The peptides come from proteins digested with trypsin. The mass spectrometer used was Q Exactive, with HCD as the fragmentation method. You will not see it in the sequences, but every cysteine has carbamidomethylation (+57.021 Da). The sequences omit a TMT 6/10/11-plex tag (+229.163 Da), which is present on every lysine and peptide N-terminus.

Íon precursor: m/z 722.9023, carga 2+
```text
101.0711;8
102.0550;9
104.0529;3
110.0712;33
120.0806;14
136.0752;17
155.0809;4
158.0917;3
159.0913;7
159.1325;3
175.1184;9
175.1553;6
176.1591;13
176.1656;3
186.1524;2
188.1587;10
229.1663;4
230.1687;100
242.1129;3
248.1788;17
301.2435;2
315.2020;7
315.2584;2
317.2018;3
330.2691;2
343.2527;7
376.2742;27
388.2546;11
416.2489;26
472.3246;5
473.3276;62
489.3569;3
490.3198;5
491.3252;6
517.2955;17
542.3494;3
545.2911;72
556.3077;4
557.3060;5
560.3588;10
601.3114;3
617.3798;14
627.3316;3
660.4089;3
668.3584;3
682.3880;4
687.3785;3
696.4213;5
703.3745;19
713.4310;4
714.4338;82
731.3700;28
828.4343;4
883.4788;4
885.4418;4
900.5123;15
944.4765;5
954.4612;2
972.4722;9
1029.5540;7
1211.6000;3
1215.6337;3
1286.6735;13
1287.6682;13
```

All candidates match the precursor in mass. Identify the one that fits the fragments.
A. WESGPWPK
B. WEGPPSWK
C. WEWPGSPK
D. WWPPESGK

WEWPGSPK, listed as C. Matched fragment ions of the b and y series: 7 for A, 5 for B, 12 for C and 3 for D.

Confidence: 0.99
Ions assigned: immonium E at 102.0550; int. PG at 155.0809; immonium W at 159.0913; tag ion at 230.1687; int. PGS at 242.1129; y1 at 376.2742; a1 at 388.2546; b1 at 416.2489; y2 at 473.3276; a2 at 517.2955; y3-H2O at 542.3494; b2 at 545.2911; y3 at 560.3588; y4 at 617.3798; y5-H2O at 696.4213; a3 at 703.3745; y5 at 714.4338; b3 at 731.3700; y6-NH3 at 883.4788; b5 at 885.4418; y6 at 900.5123; a6 at 944.4765; b6-H2O at 954.4612; b6 at 972.4722; y7 at 1029.5540